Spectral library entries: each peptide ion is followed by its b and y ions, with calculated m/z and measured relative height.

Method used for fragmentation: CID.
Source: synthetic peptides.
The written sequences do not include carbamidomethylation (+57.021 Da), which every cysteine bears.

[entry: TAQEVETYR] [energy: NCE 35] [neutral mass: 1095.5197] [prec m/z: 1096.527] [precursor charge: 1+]
(667.341, 100) (y5)
(439.230, 62) (y3)
(796.384, 11) (y6)
(924.442, 11) (y7)
(995.479, 10) (y8)
(568.273, 9) (y4)
(529.262, 8) (b5)
(658.304, 8) (b6)
(430.193, 6) (b4)
(338.182, 5) (y2)
(922.415, 4) (b8)
(759.352, 3) (b7)
END

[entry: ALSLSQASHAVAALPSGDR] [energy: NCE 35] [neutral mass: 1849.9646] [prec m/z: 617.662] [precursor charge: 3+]
(531.252, 100) (y5)
(660.867, 90) (b14^2+)
(604.325, 37) (b13^2+)
(833.929, 20) (y17^2+)
(568.807, 15) (b12^2+)
(533.288, 14) (b11^2+)
(644.336, 9) (y6)
(733.871, 9) (y15^2+)
(786.410, 9) (y8)
(715.373, 8) (y7)
(600.335, 7) (b6)
(266.130, 6) (y5^2+)
(547.291, 6) (y11^2+)
(590.807, 5) (y12^2+)
(690.355, 4) (y14^2+)
(790.413, 4) (y16^2+)
(434.199, 3) (y4)
(1065.569, 3) (b11)
(322.672, 2) (y6^2+)
(472.277, 2) (b5)
(483.754, 2) (b10^2+)
(709.394, 2) (b15^2+)
(752.910, 2) (b16^2+)
(1207.643, 2) (b13)
(1320.727, 2) (b14)
(358.190, 1) (y7^2+)
(393.709, 1) (y8^2+)
(626.326, 1) (y13^2+)
(1136.606, 1) (b12)
END

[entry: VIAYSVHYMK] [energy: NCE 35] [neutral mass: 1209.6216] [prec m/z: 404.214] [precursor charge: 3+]
(499.742, 100) (y8^2+)
(556.284, 9) (y9^2+)
(213.160, 8) (b2)
(385.713, 3) (b7^2+)
(464.223, 3) (y7^2+)
(382.692, 2) (y6^2+)
(147.113, 1) (y1)
(578.276, 1) (y4)
(764.376, 1) (y6)
END

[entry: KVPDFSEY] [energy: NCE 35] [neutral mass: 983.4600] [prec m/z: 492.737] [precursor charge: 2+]
(803.393, 100) (b7)
(757.304, 75) (y6)
(182.081, 51) (y1)
(674.351, 37) (b6)
(228.171, 27) (b2)
(587.319, 23) (b5)
(398.156, 15) (y3)
(311.124, 13) (y2)
(402.200, 12) (b7^2+)
(660.251, 8) (y5)
(440.250, 6) (b4)
(545.224, 5) (y4)
(856.372, 5) (y7)
(294.163, 4) (b5^2+)
(325.223, 2) (b3)
END

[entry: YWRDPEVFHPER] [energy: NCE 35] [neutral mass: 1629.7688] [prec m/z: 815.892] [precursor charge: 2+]
(1010.505, 100) (y8)
(621.278, 75) (b4)
(1230.569, 18) (b9)
(784.410, 17) (y6)
(1456.664, 13) (b11)
(847.373, 10) (b6)
(1125.532, 9) (y9)
(506.251, 8) (b3)
(401.214, 7) (y3)
(1093.510, 7) (b8)
(685.342, 6) (y5)
(538.273, 4) (y4)
(350.150, 3) (b2)
(641.320, 3) (y10^2+)
(946.442, 3) (b7)
(615.788, 2) (b9^2+)
(728.836, 2) (b11^2+)
(734.360, 2) (y11^2+)
END

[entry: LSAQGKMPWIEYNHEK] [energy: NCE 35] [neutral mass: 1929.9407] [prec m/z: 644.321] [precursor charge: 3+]
(865.920, 100) (y14^2+)
(766.372, 60) (y12^2+)
(819.363, 59) (y6)
(909.436, 47) (y15^2+)
(690.321, 26) (y5)
(608.293, 21) (y9^2+)
(932.447, 21) (y7)
(830.401, 20) (y13^2+)
(999.508, 20) (b9)
(466.727, 16) (y7^2+)
(621.321, 14) (b11^2+)
(716.376, 13) (b7)
(892.925, 13) (b15^2+)
(500.258, 11) (b9^2+)
(673.814, 11) (y10^2+)
(527.257, 10) (y4)
(828.404, 10) (b14^2+)
(556.800, 7) (b10^2+)
(1215.579, 7) (y9)
(201.123, 6) (b2)
(400.219, 6) (b4)
(585.336, 6) (b6)
(1112.592, 6) (b10)
(737.861, 4) (y11^2+)
(813.429, 4) (b8)
(272.160, 3) (b3)
(276.155, 3) (y2)
(345.664, 3) (y5^2+)
(407.218, 3) (b8^2+)
(410.185, 3) (y6^2+)
(413.214, 3) (y3)
(559.767, 3) (y8^2+)
(1118.526, 3) (y8)
(759.874, 1) (b13^2+)
(1346.620, 1) (y10)
END

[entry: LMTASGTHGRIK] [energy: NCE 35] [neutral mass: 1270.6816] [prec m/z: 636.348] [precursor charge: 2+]
(514.286, 100) (y10^2+)
(855.480, 48) (y8)
(768.448, 42) (y7)
(506.753, 41) (b10^2+)
(563.295, 38) (b11^2+)
(473.319, 34) (y4)
(610.378, 33) (y5)
(1027.564, 32) (y10)
(579.806, 31) (y11^2+)
(856.398, 25) (b9)
(926.517, 21) (y9)
(799.377, 15) (b8)
(428.243, 14) (y8^2+)
(711.426, 14) (y6)
(463.762, 12) (y9^2+)
(1012.499, 10) (b10)
(245.132, 9) (b2)
(346.180, 9) (b3)
(1125.583, 6) (b11)
(260.197, 5) (y2)
(384.727, 5) (y7^2+)
(416.298, 5) (y3)
(400.192, 3) (b8^2+)
(504.249, 3) (b5)
(561.270, 3) (b6)
(417.217, 2) (b4)
(662.318, 2) (b7)
(356.217, 1) (y6^2+)
END

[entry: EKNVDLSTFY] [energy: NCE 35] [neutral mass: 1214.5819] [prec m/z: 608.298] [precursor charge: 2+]
(517.229, 100) (y4)
(699.367, 26) (b6)
(1034.515, 26) (b9)
(329.150, 22) (y2)
(586.283, 20) (b5)
(887.447, 15) (b8)
(182.081, 13) (y1)
(630.313, 11) (y5)
(745.340, 9) (y6)
(430.197, 7) (y3)
(444.227, 7) (b8^2+)
(543.777, 7) (y9^2+)
(786.399, 7) (b7)
(471.256, 6) (b4)
(958.452, 6) (y8)
END

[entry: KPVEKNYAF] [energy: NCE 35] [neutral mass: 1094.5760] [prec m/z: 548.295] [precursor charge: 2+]
(465.756, 100) (b8^2+)
(967.488, 48) (y8)
(484.248, 39) (y8^2+)
(454.266, 18) (b4)
(859.467, 18) (b7)
(430.237, 15) (b7^2+)
(771.367, 14) (y6)
(870.436, 14) (y7)
(237.123, 12) (y2)
(325.223, 11) (b3)
(930.504, 11) (b8)
(582.361, 9) (b5)
(166.086, 8) (y1)
(226.155, 8) (b2)
(348.706, 8) (b6^2+)
(642.325, 8) (y5)
(696.404, 6) (b6)
(400.187, 3) (y3)
(435.721, 3) (y7^2+)
(514.230, 3) (y4)
END